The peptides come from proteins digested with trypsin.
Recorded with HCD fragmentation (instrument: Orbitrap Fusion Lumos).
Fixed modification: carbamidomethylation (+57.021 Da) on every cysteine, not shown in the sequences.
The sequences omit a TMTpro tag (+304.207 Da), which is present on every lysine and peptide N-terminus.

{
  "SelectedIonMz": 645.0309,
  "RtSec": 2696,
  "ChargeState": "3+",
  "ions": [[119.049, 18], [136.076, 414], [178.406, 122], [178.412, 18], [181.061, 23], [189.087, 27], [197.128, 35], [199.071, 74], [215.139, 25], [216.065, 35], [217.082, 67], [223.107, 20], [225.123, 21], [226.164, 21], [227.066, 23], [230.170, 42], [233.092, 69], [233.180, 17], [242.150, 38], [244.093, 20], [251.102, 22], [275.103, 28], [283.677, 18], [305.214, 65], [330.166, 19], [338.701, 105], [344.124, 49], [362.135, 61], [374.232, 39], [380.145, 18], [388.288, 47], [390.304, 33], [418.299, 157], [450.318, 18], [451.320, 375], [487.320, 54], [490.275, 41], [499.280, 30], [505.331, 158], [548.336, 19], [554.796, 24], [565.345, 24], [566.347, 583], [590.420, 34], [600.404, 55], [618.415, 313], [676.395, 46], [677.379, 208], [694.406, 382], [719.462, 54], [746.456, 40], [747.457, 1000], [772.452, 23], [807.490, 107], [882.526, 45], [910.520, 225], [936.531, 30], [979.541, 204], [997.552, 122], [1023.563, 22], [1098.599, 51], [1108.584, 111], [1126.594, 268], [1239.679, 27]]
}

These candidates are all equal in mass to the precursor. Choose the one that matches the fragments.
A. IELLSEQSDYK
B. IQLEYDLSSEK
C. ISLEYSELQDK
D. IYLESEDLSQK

C, which is ISLEYSELQDK.

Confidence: almost certain, 99%
Fragment assignments: 451.320 (y1), 226.164 (y1++), 566.347 (y2), 283.677 (y2++), 694.406 (y3), 807.490 (y4), 936.531 (y5), 1023.563 (y6), 418.299 (b1), 505.331 (b2), 618.415 (b3), 747.457 (b4), 910.520 (b5), 997.552 (b6), 1126.594 (b7), 1239.679 (b8), 548.336 (y2-H2O), 676.395 (y3-H2O), 677.379 (y3-NH3), 338.701 (y3-H2O++), 487.320 (b2-H2O), 600.404 (b3-H2O), 979.541 (b6-H2O), 1108.584 (b7-H2O), 390.304 (a1), 590.420 (a3), 719.462 (a4), 882.526 (a5), 1098.599 (a7), 189.087 (int SE-CO), 199.071 (int SE-H2O), 217.082 (int SE), 223.107 (int YS-CO), 233.092 (int YS-H2O), 242.150 (int LQ), 244.093 (int QD), 251.102 (int YS), 330.166 (int SLE), 362.135 (int EYS-H2O), 380.145 (int EYS), 136.076 (imm. Y), 305.214 (intact tag)